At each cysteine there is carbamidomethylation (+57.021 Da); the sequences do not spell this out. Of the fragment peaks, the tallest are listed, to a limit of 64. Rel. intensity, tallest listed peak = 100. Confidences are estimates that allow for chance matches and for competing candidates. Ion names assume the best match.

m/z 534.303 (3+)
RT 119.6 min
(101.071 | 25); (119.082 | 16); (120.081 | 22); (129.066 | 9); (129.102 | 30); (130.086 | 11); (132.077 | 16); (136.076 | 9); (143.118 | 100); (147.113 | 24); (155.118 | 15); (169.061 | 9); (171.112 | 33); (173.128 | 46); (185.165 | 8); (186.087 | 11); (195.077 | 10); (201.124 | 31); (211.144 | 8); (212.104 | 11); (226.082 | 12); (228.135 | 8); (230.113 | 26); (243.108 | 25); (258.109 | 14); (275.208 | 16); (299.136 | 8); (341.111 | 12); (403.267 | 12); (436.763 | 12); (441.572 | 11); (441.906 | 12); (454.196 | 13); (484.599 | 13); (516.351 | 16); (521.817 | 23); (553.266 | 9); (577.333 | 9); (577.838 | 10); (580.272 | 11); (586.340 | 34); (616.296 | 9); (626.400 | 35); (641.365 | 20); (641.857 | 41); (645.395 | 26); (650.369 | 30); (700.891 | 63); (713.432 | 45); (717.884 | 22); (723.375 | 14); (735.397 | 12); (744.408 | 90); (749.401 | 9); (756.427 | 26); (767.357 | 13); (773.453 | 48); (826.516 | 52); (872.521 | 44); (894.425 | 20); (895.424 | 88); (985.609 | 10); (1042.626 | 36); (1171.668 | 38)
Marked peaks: 147.113 (y1); 275.208 (y2); 403.267 (y3); 516.351 (y4); 645.395 (y5); 773.453 (y6); 872.521 (y7); 436.763 (y7 2+); 985.609 (y8); 1042.626 (y9); 521.817 (y9 2+); 1171.668 (y10); 586.340 (y10 2+); 650.369 (y11 2+); 700.891 (y12 2+); 744.408 (y13 2+); 201.124 (b2); 616.296 (b6); 129.102 (y1-H2O); 130.086 (y1-NH3); 756.427 (y6-NH3); 577.333 (y10-H2O 2+); 641.365 (y11-H2O 2+); 641.857 (y11-NH3 2+); 735.397 (y13-H2O 2+); 173.128 (a2); 143.118 (internal GL-CO); 171.112 (internal GL); 212.104 (internal TQ-H2O); 228.135 (internal VQ); 230.113 (internal TQ); 258.109 (internal QE); 101.071 (imm Q); 577.838 (y10-H2O 2+ isotope)
Best match: LSTQEGLVQELQKK (99%)
Elemental formula: C69H121N19O24
Precursor neutral mass: 1599.887 Da
Stretches of unproven order: none

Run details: Species of origin: Homo sapiens. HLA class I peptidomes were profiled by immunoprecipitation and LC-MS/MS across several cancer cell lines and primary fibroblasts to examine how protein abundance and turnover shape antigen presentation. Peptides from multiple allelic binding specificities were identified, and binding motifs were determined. Sample conditions: strain: HCC1143; material: cells; extract: HLA class I bound peptides (immunoprecipitation); method: Q Exactive. Fragmented using HCD.